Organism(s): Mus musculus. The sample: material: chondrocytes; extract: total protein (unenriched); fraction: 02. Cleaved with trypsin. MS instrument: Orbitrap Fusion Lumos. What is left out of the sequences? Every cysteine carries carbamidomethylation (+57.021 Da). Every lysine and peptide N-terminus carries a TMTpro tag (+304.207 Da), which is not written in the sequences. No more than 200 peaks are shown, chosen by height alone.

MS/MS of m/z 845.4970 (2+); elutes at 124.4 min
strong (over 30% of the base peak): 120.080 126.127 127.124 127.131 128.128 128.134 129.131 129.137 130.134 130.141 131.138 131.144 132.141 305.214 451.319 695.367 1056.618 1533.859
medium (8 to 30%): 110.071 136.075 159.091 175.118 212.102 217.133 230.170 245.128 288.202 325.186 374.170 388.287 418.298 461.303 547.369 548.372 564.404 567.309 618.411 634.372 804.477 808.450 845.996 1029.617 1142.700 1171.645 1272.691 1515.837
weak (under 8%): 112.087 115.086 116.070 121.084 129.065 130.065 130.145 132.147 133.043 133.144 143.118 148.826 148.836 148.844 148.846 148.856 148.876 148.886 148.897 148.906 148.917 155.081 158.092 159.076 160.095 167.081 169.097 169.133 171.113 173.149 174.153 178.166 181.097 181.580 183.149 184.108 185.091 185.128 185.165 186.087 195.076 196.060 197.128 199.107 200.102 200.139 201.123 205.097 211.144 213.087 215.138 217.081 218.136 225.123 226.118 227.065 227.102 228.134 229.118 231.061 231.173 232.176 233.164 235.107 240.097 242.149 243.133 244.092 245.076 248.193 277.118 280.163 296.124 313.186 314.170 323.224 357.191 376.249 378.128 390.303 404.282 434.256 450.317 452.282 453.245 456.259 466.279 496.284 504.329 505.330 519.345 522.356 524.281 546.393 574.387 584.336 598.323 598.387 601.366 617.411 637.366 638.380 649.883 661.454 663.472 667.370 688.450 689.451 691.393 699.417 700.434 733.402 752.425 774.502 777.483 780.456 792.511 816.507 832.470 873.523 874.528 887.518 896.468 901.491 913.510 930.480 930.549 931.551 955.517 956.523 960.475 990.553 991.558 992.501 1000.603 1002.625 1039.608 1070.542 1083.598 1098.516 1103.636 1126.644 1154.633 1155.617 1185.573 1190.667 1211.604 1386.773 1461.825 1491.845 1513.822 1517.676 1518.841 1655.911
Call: LTN(+0.98)GIWVLAELR
Estimated confidence: 99%
Chemical formula: C72[13C]7H129N17[15N]2O21; Backbone bonds with an ion: 9 of 11; From protein: AP-1 complex subunit beta-1 (Ap1b1, O35643); Species: Mus musculus
Annotated peaks:
175.12 → y1
288.20 → y2
601.37 → y5
700.43 → y6
1056.62 → y9
1171.65 → y10
1272.69 → y11
418.30 → b1
519.35 → b2
634.37 → b3
691.39 → b4
804.48 → b5
990.55 → b6
158.09 → y1-NH3
584.34 → y5-NH3
390.30 → a1
314.17 → int LAE
357.19 → int GIW
456.26 → int GIWV
112.09 → imm R-NH3
159.09 → imm W
305.21 → tag ion
126.13 → tag reporter
127.12 → tag reporter
127.13 → tag reporter
128.13 → tag reporter
128.13 → tag reporter
129.13 → tag reporter
129.14 → tag reporter
130.13 → tag reporter
130.14 → tag reporter
130.15 → tag reporter
131.14 → tag reporter
131.14 → tag reporter
132.14 → tag reporter
132.15 → tag reporter
133.14 → tag reporter
160.10 → imm W M+1